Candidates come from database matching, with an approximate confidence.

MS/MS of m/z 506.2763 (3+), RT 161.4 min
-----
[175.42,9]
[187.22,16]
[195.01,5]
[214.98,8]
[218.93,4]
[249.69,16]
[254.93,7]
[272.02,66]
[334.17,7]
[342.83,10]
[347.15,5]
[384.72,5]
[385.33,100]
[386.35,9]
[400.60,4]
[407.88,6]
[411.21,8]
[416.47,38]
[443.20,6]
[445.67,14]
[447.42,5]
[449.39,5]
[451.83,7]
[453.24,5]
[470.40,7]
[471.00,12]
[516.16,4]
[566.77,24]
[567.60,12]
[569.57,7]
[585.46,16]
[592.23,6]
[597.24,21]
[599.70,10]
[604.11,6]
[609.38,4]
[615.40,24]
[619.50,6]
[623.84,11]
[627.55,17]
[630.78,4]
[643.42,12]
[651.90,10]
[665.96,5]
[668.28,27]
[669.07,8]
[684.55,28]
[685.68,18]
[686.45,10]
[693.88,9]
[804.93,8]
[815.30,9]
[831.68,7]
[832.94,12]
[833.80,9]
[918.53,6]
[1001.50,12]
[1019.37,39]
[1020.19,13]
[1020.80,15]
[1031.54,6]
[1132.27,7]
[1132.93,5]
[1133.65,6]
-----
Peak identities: 187.22 [a2], 214.98 [b2], 249.69 [y4^2], 272.02 [y2], 342.83 [y6^2], 385.33 [y3], 386.35 [y3 iso1], 416.47 [y7^2], 445.67 [b8^2], 451.83 [y8^2], 516.16 [b4], 566.77 [b10^2], 585.46 [y10-H2O^2], 597.24 [b5-H2O], 609.38 [y5-H2O], 615.40 [b5], 627.55 [y5], 651.90 [y11^2], 668.28 [b6-H2O], 684.55 [y6], 1001.50 [y9], 1019.37 [b9], 1020.19 [b9 iso1]
Leading candidate: TIDWVAFGEIIPR, very strong
Elemental formula: C72H109N17O19; Calculated monoisotopic mass: 1515.8086 Da; Mass error: -1.0 ppm; Bond coverage: 9 of 12

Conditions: Species: Bos taurus. SDS lysis, sonication, trypsin digestion on S-Trap filters; nanoUPLC C18 column, 201 min gradient, LTQ Orbitrap XL, DDA with CID top 10; label-free quantification. Protease used: trypsin. Fragmentation technique: CID. Fragments were measured at unit resolution, so match them within 0.5 m/z.